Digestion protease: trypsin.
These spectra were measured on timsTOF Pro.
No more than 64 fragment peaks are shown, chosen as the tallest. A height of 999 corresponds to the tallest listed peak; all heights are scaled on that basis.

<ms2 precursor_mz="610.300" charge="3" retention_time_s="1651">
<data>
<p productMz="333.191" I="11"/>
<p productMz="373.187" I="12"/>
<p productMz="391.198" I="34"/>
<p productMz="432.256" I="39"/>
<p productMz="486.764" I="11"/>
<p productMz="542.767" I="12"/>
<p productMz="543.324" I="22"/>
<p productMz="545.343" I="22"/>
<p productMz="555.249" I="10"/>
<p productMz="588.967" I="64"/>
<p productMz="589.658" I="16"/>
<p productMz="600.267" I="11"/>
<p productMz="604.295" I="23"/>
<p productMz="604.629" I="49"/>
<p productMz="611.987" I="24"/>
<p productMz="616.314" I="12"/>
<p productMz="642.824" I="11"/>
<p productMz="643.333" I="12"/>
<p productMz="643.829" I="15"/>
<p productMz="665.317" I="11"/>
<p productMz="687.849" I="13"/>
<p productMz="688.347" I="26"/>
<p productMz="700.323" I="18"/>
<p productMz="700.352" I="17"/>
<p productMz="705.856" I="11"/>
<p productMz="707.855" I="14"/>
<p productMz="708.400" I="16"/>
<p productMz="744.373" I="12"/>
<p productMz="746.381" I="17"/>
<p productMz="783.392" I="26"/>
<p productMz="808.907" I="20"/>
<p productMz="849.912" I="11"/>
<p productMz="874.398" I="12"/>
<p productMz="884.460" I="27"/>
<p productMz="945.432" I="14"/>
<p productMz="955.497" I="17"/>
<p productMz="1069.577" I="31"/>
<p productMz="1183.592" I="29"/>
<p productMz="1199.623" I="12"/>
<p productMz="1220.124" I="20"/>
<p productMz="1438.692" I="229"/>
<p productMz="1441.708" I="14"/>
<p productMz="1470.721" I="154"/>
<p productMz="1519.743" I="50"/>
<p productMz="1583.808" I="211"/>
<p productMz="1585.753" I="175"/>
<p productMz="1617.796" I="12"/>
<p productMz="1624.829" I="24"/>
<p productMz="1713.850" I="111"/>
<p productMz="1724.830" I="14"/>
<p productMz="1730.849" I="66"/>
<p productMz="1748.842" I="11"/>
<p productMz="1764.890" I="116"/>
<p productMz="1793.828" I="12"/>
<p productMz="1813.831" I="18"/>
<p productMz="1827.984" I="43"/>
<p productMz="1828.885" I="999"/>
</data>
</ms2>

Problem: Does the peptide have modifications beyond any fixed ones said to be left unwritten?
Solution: Yes. On the peptide: oxidation on M14.

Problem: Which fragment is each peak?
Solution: 373.187 b6++ | 391.198 b3 | 542.767 y9++ | 588.967 prec-CH4SO+++ | 604.295 prec-H2O+++ | 604.629 prec-NH3+++ | 616.314 b5 | 700.323 y5 | 874.398 b7 | 884.460 y7 | 945.432 b8 | 955.497 y8 | 1438.692 y12 | 1585.753 y13 | 1713.850 y14 | 1828.885 prec

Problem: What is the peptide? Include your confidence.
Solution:
  DKFPQEEAAIDKYM[Oxidation]K, 99%